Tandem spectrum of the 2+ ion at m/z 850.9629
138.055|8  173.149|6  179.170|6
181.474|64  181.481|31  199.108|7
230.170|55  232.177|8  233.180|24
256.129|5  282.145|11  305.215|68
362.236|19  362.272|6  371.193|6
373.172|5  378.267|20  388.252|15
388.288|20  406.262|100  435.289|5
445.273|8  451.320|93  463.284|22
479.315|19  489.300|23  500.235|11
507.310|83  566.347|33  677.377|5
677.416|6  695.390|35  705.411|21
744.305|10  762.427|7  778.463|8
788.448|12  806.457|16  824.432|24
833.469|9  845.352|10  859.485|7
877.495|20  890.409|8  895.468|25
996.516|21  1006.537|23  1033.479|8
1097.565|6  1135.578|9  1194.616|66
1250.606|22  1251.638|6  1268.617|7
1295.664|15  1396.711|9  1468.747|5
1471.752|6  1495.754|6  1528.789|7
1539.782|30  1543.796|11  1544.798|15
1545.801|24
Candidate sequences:
  [TMTpro]-TTPTTAEEDK[TMTpro], 99%
Molecular formula: C60[13C]14H123N13[15N]4O27
Theoretical neutral mass: 1699.9125 Da
Backbone bonds with an ion: 9 of 9
Protein's organism: Mus musculus
Measured neutral mass: 1699.911 Da
Order taken from the database: none
Ion assignments: [(451.32, "y1"), (566.35, "y2"), (695.39, "y3"), (824.43, "y4"), (895.47, "y5"), (996.52, "y6"), (1097.57, "y7"), (1194.62, "y8"), (1295.66, "y9"), (406.26, "b1"), (507.31, "b2"), (705.41, "b4"), (806.46, "b5"), (877.50, "b6"), (1006.54, "b7"), (1135.58, "b8"), (1250.61, "b9"), (677.38, "y3-H2O"), (489.30, "b2-H2O"), (788.45, "b5-H2O"), (859.49, "b6-H2O"), (378.27, "a1"), (479.32, "a2"), (677.42, "a4"), (778.46, "a5"), (199.11, "internal TP"), (371.19, "internal PTTA"), (500.24, "internal PTTAE"), (305.22, "whole tag")]

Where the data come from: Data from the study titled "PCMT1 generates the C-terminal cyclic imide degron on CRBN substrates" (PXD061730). The study's record names Homo sapiens and Mus musculus. The sample: run type: fraction series; material: hippocampus; tmt channels: wild type and Crbn knockout mice (4 each); fraction: 7. Cleavage enzyme: trypsin. The fragmentation method was HCD, and the measurements were made on Orbitrap Eclipse.